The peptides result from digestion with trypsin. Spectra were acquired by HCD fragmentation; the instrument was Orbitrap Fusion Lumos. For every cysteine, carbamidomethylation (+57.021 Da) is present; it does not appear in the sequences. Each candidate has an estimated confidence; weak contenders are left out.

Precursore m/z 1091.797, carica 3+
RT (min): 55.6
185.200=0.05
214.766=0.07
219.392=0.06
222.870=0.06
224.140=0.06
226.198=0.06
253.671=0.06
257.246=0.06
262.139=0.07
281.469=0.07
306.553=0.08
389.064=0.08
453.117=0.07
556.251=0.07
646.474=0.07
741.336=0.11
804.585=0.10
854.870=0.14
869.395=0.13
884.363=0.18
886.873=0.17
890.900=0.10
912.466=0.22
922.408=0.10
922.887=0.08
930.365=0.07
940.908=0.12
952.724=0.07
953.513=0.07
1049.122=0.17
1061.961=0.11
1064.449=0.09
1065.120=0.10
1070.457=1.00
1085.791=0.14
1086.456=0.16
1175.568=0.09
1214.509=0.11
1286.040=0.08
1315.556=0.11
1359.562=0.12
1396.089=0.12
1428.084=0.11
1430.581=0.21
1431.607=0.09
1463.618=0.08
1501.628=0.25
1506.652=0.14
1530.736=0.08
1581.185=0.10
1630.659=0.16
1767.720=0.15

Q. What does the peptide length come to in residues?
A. Its length is 28 residues.

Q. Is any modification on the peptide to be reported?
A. Yes, specifically oxidation on M1 and oxidation on M6.

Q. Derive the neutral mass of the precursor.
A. M = (m/z − 1.00728) × 3 = 3272.369 Da.

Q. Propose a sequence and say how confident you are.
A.
1. M[Oxidation]TVAHM[Oxidation]WFDNQIHEADTTEDQSGTSFDK - confident

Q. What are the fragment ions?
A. 1070.46 is parent-CH4SO+++, 1501.63 is y14, 1430.58 is y13, 884.36 is y16++, 886.87 is b14++, 1630.66 is y15, 1767.72 is y16, 1085.79 is parent-H2O+++, 1506.65 is b12, 869.40 is y8, 940.91 is y17++, 1359.56 is y23++, 1396.09 is y24-CH4SO++, 1214.51 is y11, 1315.56 is y12, 741.34 is y7, 1061.96 is y19++, 1428.08 is y24++, 1431.61 is y25-CH4SO++, 1286.04 is y22++, 1463.62 is y25++, 556.25 is b5, 262.14 is y2

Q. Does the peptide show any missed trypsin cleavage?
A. No missed cleavages.

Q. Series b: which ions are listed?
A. b5, b12 and b14.